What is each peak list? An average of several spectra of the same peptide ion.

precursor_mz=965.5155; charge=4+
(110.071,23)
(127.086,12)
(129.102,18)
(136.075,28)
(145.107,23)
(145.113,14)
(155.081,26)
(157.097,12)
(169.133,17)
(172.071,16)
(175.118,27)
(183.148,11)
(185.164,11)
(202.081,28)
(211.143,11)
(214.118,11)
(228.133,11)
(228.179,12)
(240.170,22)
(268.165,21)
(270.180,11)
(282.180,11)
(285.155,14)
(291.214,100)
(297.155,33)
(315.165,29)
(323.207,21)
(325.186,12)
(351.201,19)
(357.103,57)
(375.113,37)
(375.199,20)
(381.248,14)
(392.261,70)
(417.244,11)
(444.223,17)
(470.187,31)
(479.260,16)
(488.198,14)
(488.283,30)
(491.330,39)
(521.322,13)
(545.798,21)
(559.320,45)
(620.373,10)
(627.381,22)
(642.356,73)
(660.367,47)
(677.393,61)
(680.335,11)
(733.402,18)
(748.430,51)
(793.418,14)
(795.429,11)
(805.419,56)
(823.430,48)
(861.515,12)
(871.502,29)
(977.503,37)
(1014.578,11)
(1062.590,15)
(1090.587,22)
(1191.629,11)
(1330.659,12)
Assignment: [iTRAQ4plex]-TELATYPGIIVSNIC[Carbamidomethyl]PGPVQSNIVENSLAGEVTK[iTRAQ4plex]
Certainty: strong, 90%
Competing matches: none found
Modified residues: an iTRAQ 4-plex tag on the N-terminus, carbamidomethylation on C15 and an iTRAQ 4-plex tag on K34 | Chemical formula: C164[13C]6H280N42[15N]2O55S | Theoretical neutral mass: 3858.0328 Da | Matched intensity: 64%
Peaks accounted for: 291.21 y(1)+ | 642.36 b(5)-H2O+ | 392.26 y(2)+ | 677.39 y(5)+ | 805.42 b(6)-H2O+ | 748.43 y(6)+ | 823.43 b(6)+ | 660.37 b(5)+ | 559.32 b(4)+ | 491.33 y(3)+ | 977.50 b(8)+ | 297.16 internal SNI-H2O | 488.28 b(3)+ | 315.17 internal SNI | 136.08 Imm-Y | 202.08 internal SN | 155.08 internal PG | 145.11 tag ion | 1090.59 b(9)+ | 268.17 internal PGI | 375.20 b(2)+ | 351.20 internal PGPV | 479.26 internal PGPVQ | 1062.59 y(9)+ | 381.25 internal PGII | 861.52 y(7)+ | 325.19 internal PVQ | 127.09 internal PG-CO | 1191.63 y(10)+ | 795.43 a(6)+ | 228.13 internal NI | 620.37 y(4)+

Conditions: Sample from Plasmodium falciparum. Fragmentation method: HCD.